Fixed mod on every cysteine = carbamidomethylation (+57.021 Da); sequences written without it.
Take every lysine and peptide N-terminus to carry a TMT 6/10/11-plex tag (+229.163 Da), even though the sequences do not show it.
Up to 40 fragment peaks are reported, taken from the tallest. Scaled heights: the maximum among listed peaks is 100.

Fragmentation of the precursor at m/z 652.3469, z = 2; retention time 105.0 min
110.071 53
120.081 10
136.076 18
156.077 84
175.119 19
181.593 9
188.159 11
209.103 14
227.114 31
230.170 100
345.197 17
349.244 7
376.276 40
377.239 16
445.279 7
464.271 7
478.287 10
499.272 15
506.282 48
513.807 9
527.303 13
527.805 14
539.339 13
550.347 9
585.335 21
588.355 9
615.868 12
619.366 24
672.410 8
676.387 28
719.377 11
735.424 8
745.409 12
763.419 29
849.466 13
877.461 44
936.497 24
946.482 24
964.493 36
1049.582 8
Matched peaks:
| m/z | ion |
|---|---|
| 156.077 | y1 |
| 227.114 | y2 |
| 377.239 | b1 |
| 506.282 | b2 |
| 619.366 | b3 |
| 676.387 | b4 |
| 763.419 | b5 |
| 877.461 | b6 |
| 964.493 | b7 |
| 209.103 | y2-H2O |
| 745.409 | b5-H2O |
| 946.482 | b7-H2O |
| 349.244 | a1 |
| 478.287 | a2 |
| 735.424 | a5 |
| 849.466 | a6 |
| 936.497 | a7 |
| 110.071 | immonium H |
| 120.081 | immonium F |
| 230.170 | intact tag |
Possible sequences:
1) FELGSNSIAH [99%]
Formula: C55[13C]4H91N14[15N]O18
Theoretical neutral mass: 1302.6771 Da
Share of listed intensity explained: 70%
Cleavages seen: 9 of 9
Cleavage: one end was not made by the enzyme

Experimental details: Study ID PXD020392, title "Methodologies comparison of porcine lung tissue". The sample comes from Sus scrofa domesticus. Experimental condition: material: lung tissue; tmt mix: control and hydrogen sulfide inhalation lung samples; fraction: fraction 4. Proteins were digested with trypsin. Note that the data were acquired on Orbitrap Fusion Lumos with HCD fragmentation.